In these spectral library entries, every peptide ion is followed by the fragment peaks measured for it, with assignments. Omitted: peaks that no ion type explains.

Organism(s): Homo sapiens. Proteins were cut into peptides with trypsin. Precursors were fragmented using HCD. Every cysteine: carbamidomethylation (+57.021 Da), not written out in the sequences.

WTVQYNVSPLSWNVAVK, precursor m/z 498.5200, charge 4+
1) mz: 960.459, int: 154 b8-H2O
2) mz: 916.533, int: 197 y8
3) mz: 803.445, int: 747 y7
4) mz: 792.370, int: 265 b6
5) mz: 775.345, int: 149 b6-NH3
6) mz: 716.412, int: 309 y6
7) mz: 678.327, int: 145 b5
8) mz: 530.333, int: 571 y5
9) mz: 515.263, int: 358 b4
10) mz: 507.296, int: 271 y9++
11) mz: 416.288, int: 298 y4
12) mz: 369.193, int: 295 b3-H2O
13) mz: 317.220, int: 615 y3
14) mz: 298.178, int: 271 internal-SPL
15) mz: 288.135, int: 300 b2
16) mz: 285.158, int: 187 internal-NVA
17) mz: 280.166, int: 177 internal-SPL-H2O
18) mz: 278.114, int: 214 internal-YN
19) mz: 270.125, int: 221 b2-H2O
20) mz: 246.182, int: 284 y2
21) mz: 214.119, int: 192 internal-NV
22) mz: 211.145, int: 198 internal-PL
23) mz: 201.124, int: 919 internal-TV
24) mz: 186.125, int: 173 internal-NV-CO
25) mz: 185.093, int: 137 internal-SP
26) mz: 183.150, int: 429 internal-PL-CO
27) mz: 159.092, int: 999 imm. W
28) mz: 147.113, int: 480 y1
29) mz: 136.076, int: 759 imm. Y
30) mz: 130.087, int: 219 y1-NH3
31) mz: 129.103, int: 294 y1-H2O
Confidence: probable, 90%

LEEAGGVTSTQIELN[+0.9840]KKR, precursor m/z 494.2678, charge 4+
1) mz: 901.545, int: 317 y7
2) mz: 788.461, int: 467 y6
3) mz: 659.869, int: 870 y11++
4) mz: 659.422, int: 231 y5
5) mz: 609.346, int: 800 y10++
6) mz: 565.829, int: 668 y9++
7) mz: 557.256, int: 381 b6
8) mz: 556.825, int: 201 y9-H2O++
9) mz: 546.336, int: 205 y4
10) mz: 515.306, int: 232 y8++
11) mz: 506.793, int: 388 y8-NH3++
12) mz: 506.300, int: 258 y8-H2O++
13) mz: 451.276, int: 313 y7++
14) mz: 431.308, int: 282 y3
15) mz: 303.213, int: 181 y2
16) mz: 243.134, int: 787 b2
17) mz: 230.113, int: 354 internal-TQ
18) mz: 215.139, int: 999 a2
19) mz: 212.103, int: 267 internal-TQ-H2O
20) mz: 189.087, int: 272 internal-TS
21) mz: 175.119, int: 680 y1
22) mz: 171.076, int: 189 internal-TS-H2O
23) mz: 161.092, int: 310 internal-TS-CO
24) mz: 129.066, int: 245 internal-AG
25) mz: 102.055, int: 294 imm. E
26) mz: 101.071, int: 387 imm. Q
Confidence: confident, 99%

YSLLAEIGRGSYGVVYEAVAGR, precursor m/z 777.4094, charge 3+
1) mz: 1467.764, int: 112 b14 isotope
2) mz: 1466.759, int: 78 b14
3) mz: 1367.699, int: 114 b13
4) mz: 1327.671, int: 46 y13
5) mz: 1147.616, int: 48 b11
6) mz: 1084.081, int: 138 y21++
7) mz: 1040.566, int: 246 y20++
8) mz: 1020.553, int: 117 y10
9) mz: 1003.551, int: 43 b9
10) mz: 984.019, int: 543 y19++
11) mz: 963.519, int: 52 y9
12) mz: 927.478, int: 999 y18++
13) mz: 891.961, int: 460 y17++
14) mz: 864.456, int: 392 y8
15) mz: 827.435, int: 292 y16++
16) mz: 770.897, int: 220 y15++
17) mz: 765.389, int: 740 y7
18) mz: 684.350, int: 91 b13++
19) mz: 677.353, int: 66 b6
20) mz: 602.325, int: 320 y6
21) mz: 473.283, int: 381 y5
22) mz: 402.245, int: 133 y4
23) mz: 364.187, int: 126 b3
24) mz: 346.176, int: 364 b3-H2O
25) mz: 314.207, int: 55 internal-SLL
26) mz: 303.177, int: 125 y3
27) mz: 293.112, int: 64 internal-YE
28) mz: 251.102, int: 155 b2
29) mz: 233.092, int: 109 b2-H2O
30) mz: 232.140, int: 63 y2
31) mz: 223.108, int: 113 a2
32) mz: 175.119, int: 78 y1
33) mz: 136.076, int: 349 imm. Y
Confidence: confident, 99%

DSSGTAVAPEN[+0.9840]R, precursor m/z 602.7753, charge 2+
1) mz: 915.449, int: 248 y9
2) mz: 858.435, int: 176 y8
3) mz: 757.390, int: 601 y7
4) mz: 686.347, int: 783 y6
5) mz: 587.279, int: 999 y5
6) mz: 519.206, int: 62 b6
7) mz: 516.241, int: 699 y4
8) mz: 501.194, int: 220 b6-H2O
9) mz: 499.213, int: 45 y4-NH3
10) mz: 492.739, int: 58 y10-H2O++
11) mz: 430.154, int: 75 b5-H2O
12) mz: 347.122, int: 43 b4
13) mz: 290.145, int: 69 y2
14) mz: 272.087, int: 61 b3-H2O
15) mz: 203.066, int: 58 b2
16) mz: 185.055, int: 44 b2-H2O
17) mz: 175.119, int: 348 y1
18) mz: 173.092, int: 55 internal-TA
Confidence: confident, 99%